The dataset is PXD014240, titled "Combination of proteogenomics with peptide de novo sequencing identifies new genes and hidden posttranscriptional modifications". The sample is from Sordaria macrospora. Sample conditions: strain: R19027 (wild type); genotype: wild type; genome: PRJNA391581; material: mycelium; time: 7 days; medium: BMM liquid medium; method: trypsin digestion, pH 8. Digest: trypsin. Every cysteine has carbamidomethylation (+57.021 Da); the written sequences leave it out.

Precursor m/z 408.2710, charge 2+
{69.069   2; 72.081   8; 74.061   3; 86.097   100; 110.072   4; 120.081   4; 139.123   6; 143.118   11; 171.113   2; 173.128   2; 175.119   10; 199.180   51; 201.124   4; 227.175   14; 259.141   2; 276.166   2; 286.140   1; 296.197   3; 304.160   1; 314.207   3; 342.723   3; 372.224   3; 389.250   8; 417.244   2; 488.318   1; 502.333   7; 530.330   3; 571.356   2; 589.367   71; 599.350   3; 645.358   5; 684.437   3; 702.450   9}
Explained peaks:
y1 +R 175.119
y2 +T 276.166
y3 +L 389.250
y4 +I 502.333
y5 +S 589.367
y6 +L 702.450
b2 +IL 227.175
b3 +S 314.207
y2-NH3 259.141
y3-NH3 372.224
y5-H2O 571.356
y6-H2O 684.437
y6-H2O(2+) 342.723
b3-H2O 296.197
a2 199.180
int(LS-CO) 173.128
int(LS) 201.124
imm T 74.061
imm L/I 86.097
Best candidate: ILSILTR
Match probability: 99%
Chemical formula: C37H70N10O10; Precursor error: -0.2 ppm; Intensity explained: 85%; From protein: Peroxisomal biogenesis factor 3 (SMACR_05350, A0A8S8ZSQ8); Position in protein: 551-557; Organism: Sordaria macrospora; Neutral mass: 814.527 Da; Order taken from the database: none